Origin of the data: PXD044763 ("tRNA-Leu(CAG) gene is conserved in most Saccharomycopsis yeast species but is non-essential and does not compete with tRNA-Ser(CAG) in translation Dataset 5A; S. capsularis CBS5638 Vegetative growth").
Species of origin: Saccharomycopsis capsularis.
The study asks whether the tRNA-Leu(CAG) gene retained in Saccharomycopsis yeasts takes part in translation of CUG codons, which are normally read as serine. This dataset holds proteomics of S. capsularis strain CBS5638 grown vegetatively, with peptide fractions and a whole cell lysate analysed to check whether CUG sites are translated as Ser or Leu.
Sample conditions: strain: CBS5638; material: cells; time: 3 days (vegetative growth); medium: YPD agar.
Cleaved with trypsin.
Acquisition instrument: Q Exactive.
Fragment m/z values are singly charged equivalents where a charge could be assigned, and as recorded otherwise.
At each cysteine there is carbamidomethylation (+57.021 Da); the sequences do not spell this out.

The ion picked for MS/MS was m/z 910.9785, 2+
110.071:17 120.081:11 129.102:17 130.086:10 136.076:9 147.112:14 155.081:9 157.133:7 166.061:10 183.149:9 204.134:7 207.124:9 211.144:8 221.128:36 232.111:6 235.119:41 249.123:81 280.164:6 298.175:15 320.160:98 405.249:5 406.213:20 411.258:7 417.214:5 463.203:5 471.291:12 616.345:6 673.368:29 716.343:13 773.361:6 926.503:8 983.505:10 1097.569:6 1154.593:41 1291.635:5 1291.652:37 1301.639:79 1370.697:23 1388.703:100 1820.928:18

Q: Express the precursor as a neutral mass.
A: The value is 1819.942 Da, the product of (m/z − 1.00728) and 2.

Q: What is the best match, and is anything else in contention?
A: TFAIPHGGGGPGVGPICVK [confident, 99%]

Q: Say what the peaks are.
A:
imm(H)	110.07
imm(F)	120.08
y1-H2O	129.10
y1-NH3	130.09
y1	147.11
int. GP	155.08
int. IP-CO	183.15
int. PH-CO	207.12
int. IP	211.14
a2	221.13
int. PH	235.12
b2	249.12
b3	320.16
y3	406.21
int. PHGGGG	463.20
y5	616.35
y6	673.37
y9	926.50
y12	1097.57
y13	1154.59
y14	1291.65
y15	1388.70
precursor	1820.93

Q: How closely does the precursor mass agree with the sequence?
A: Error +1.2 ppm vs. calculated m/z 910.9774.